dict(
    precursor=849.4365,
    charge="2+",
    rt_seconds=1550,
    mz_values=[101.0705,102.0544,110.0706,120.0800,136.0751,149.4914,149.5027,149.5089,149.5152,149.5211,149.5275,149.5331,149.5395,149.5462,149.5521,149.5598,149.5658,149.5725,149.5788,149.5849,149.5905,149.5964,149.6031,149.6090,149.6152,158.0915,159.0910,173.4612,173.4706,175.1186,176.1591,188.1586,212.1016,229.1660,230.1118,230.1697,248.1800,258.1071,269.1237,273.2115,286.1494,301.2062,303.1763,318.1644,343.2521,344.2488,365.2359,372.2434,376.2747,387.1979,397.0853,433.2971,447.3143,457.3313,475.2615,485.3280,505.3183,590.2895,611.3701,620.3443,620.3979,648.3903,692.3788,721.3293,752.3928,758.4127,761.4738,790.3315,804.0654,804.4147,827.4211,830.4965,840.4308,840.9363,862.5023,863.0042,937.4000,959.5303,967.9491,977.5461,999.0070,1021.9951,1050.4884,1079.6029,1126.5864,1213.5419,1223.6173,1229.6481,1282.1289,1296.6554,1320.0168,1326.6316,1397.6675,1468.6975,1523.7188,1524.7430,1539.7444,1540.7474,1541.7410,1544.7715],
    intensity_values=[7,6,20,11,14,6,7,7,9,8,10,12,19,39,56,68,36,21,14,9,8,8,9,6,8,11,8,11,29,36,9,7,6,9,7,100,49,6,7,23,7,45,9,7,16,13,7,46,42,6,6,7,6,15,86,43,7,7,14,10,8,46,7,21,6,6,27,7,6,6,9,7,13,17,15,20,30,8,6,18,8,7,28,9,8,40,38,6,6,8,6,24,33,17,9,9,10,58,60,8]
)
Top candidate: (tmt)-AALYLSEMDATGAR
Certainty: 0.99
Other possibilities: -
PTMs: a TMT 6/10/11-plex tag on the N-terminus
Formula: C70[13C]4H121N18[15N]O24S
Calculated mass: 1696.8657 Da
Precursor error: -4.3 ppm
Intensity explained: 46%
Bonds covered: 10 of 13
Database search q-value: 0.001
Protein: Glucanase (CTHT_0045780, G0S9G3)
Location: 158-171
Species: Chaetomium thermophilum
Peptide ends: one end was not made by the enzyme
Peak assignments: immonium E = 102.05; immonium Y = 136.08; y1-NH3 = 158.09; y1 = 175.12; int. ATG-H2O = 212.10; int. ATG = 230.11; cleaved tag = 230.17; a1 = 273.21; y3-NH3 = 286.15; b1 = 301.21; y3 = 303.18; a2 = 344.25; b2 = 372.24; y4-NH3 = 387.20; a3 = 457.33; y5 = 475.26; b3 = 485.33; y6 = 590.29; a4 = 620.40; b4 = 648.39; y7 = 721.33; b5 = 761.47; b6-H2O = 830.50; parent-H2O++ = 840.43; parent-H2O++ 13C = 840.94; y9 = 937.40; b7-H2O = 959.53; b7 = 977.55; y10 = 1050.49; y11 = 1213.54; b9 = 1223.62; y12 = 1326.63; y13 = 1397.67

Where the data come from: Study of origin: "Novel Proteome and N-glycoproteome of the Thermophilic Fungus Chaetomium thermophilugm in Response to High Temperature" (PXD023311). Source species: Thermochaetoides thermophila. Sample details: strain: CGMCC 3.17990; material: mycelium; medium: CCM medium; time: 3 days growth; temperature: 30, 50 and 55 °C mixed in one TMT set; fraction: 1. Protein digestion was performed with trypsin. Data were collected with HCD fragmentation on Q Exactive Plus.